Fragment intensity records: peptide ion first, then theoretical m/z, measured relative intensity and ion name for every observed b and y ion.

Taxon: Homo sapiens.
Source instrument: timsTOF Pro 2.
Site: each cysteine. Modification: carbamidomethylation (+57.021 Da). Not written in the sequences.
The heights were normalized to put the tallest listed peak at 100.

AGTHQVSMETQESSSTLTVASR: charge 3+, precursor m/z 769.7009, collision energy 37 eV
521.735/100 "b10²⁺"
921.500/88 "y9"
650.285/87 "b12²⁺"
533.304/75 "y5"
737.317/67 "b14²⁺"
681.331/65 "b7"
812.372/64 "b8"
461.254/62 "y9²⁺"
594.299/57 "b6"
495.231/56 "b5"
747.436/54 "y7"
834.468/50 "y8"
333.188/42 "y3"
941.415/42 "b9"
1170.521/41 "b11"
1042.462/38 "b10"
432.257/37 "y4"
646.388/35 "y6"
1008.532/22 "y10"
1137.575/11 "y11"

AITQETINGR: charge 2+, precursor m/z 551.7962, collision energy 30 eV
560.315/100 "y5"
757.409/100 "b7"
543.277/88 "b5"
918.464/82 "y8"
644.325/80 "b6"
459.267/77 "y4"
817.416/76 "y7"
689.358/72 "y6"
346.183/45 "y3"

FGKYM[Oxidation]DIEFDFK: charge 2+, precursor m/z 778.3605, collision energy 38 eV
1147.513/100 "b9"
556.277/92 "y4"
643.291/88 "b5"
1000.444/83 "b8"
409.208/82 "y3"
798.403/82 "y6"
1409.608/82 "b11"
758.318/71 "b6"
871.402/69 "b7"
685.319/49 "y5"
913.430/42 "y7"

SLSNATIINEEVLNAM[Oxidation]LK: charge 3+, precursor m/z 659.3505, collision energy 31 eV
687.367/100 "b7"
473.235/77 "b5"
645.342/73 "y11²⁺"
588.800/56 "y10²⁺"
914.494/56 "b9"
1062.550/36 "y9"
1176.593/36 "y10"
1289.677/31 "y11"
800.451/29 "b8"

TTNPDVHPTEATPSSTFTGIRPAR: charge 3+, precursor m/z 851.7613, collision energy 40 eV
1013.029/100 "y19²⁺"
529.225/74 "b5"
1176.091/68 "y22²⁺"
628.294/51 "b6"
894.966/45 "y17²⁺"
765.353/25 "b7"

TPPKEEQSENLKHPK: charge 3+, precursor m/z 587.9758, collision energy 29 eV
782.410/100 "y13²⁺"
1381.696/69 "b12"
736.446/69 "y6"
810.399/67 "b7"
244.166/50 "y2"